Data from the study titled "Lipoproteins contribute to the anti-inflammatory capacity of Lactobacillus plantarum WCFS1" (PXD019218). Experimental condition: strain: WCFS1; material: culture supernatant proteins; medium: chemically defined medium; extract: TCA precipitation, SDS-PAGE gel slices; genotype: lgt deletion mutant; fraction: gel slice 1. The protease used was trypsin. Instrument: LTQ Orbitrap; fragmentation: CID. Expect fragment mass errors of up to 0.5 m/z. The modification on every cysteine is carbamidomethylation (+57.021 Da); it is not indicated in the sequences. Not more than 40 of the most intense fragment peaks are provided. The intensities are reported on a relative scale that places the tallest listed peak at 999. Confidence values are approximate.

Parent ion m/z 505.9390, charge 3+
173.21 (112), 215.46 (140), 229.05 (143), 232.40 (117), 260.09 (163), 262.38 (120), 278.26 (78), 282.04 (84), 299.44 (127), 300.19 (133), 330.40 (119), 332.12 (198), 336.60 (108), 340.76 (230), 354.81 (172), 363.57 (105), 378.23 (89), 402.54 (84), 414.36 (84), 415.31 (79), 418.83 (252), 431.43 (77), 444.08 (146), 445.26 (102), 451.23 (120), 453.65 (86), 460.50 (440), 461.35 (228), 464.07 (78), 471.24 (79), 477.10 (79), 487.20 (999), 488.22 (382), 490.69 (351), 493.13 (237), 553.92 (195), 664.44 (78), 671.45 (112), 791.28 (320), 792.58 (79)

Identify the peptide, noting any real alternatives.
* TAKPNNVQAVNFGR | 95%

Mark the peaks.
173.21 (b2), 363.57 (b7²⁺), 493.13 (y4), 671.45 (b13²⁺), 791.28 (y7)